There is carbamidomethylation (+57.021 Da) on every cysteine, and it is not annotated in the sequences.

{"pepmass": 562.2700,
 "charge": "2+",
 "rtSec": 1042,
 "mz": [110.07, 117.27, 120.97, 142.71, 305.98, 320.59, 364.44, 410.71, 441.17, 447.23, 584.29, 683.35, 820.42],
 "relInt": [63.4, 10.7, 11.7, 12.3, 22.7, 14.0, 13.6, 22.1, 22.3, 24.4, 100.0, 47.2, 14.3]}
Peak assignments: 447.23 [y4], 584.29 [y5], 683.35 [y6], 820.42 [y7], 410.71 [y7(2+)], 441.17 [b4], 110.07 [imm. H]
Peptide call: SSEHVHSQGR
Estimated probability: 0.90
PTMs: none | Chemical formula: C44H70N18O17 | Calculated monoisotopic mass: 1122.5166 Da | Precursor error: +7.8 ppm | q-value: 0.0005 | Protein: ER membrane protein complex subunit 1 (EMC1, Q8N766) | Organism: Homo sapiens | Order not shown by the fragments: S1-E3, S7-R10

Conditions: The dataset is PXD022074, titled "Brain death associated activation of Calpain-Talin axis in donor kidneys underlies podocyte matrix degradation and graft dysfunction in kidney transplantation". The sample under study is from Homo sapiens. Experimental condition: run type: fraction series; material: kidney cortex biopsy, pooled; fraction: gel slice 06. For digestion, trypsin was used. Data acquired on Q Exactive HF.